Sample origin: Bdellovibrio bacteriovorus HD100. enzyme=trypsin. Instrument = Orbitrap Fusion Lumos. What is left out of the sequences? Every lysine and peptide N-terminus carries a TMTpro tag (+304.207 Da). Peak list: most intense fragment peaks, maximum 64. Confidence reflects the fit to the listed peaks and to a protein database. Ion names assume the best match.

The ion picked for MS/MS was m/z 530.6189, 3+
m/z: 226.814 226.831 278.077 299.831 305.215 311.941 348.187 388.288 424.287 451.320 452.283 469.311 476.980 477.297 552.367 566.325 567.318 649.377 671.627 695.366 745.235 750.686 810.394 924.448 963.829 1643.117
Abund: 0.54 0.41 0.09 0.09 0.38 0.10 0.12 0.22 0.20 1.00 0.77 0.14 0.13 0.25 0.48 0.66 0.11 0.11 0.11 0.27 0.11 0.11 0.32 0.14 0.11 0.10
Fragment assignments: 451.320 [y1 +K], 552.367 [y2 +T], 452.283 [b1 +F], 566.325 [b2 +N], 695.366 [b3 +E], 810.394 [b4 +D], 649.377 [y3-NH3], 424.287 [a1], 305.215 [tag ion]
Call: FNEDNNTK
Confidence: 99%
Lower-ranked matches: none close
Elemental formula: C56[13C]14H110N14[15N]4O23
Theoretical neutral mass: 1588.8342 Da
Precursor mass error: +0.4 ppm
Share of listed intensity explained: 59%
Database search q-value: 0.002
Source protein: Cis/trans isomerase (cti, Q6MMH8)
Residues: 598-605
Protein's organism: Bdellovibrio bacteriovorus
Neutral mass: 1588.835 Da
Order not fixed by the main ion series: none